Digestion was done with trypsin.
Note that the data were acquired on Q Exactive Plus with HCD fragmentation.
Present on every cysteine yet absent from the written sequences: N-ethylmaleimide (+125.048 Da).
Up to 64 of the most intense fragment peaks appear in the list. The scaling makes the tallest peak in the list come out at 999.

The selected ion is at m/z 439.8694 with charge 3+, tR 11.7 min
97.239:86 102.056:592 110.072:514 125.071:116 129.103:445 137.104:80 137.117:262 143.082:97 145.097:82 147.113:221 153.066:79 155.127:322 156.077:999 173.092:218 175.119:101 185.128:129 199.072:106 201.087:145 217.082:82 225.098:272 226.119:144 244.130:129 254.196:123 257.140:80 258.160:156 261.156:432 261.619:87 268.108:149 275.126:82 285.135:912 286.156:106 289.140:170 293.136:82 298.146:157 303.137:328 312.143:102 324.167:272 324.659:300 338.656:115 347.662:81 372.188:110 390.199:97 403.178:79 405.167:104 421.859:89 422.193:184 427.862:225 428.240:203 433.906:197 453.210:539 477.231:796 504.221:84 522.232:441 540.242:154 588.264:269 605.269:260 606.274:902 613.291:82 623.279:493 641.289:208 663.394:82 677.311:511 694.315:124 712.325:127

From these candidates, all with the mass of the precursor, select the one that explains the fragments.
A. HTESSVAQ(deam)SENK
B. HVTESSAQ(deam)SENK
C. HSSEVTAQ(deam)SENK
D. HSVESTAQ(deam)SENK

D

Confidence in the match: 99%
Peaks accounted for:
147.113,y1 +K
261.156,y2 +N
390.199,y3 +E
477.231,y4 +S
606.274,y5 +Q(deam)
677.311,y6 +A
225.098,b2 +HS
324.167,b3 +V
453.210,b4 +E
540.242,b5 +S
641.289,b6 +T
712.325,b7 +A
129.103,y1-H2O
244.130,y2-NH3
372.188,y3-H2O
588.264,y5-H2O
522.232,b5-H2O
261.619,b5-H2O^2
623.279,b6-H2O
312.143,b6-H2O^2
694.315,b7-H2O
347.662,b7-H2O^2
613.291,a6
145.097,int TA-CO
173.092,int TA
199.072,int ES-H2O
201.087,int AQ(deam)
217.082,int ES
102.056,imm. E
110.072,imm. H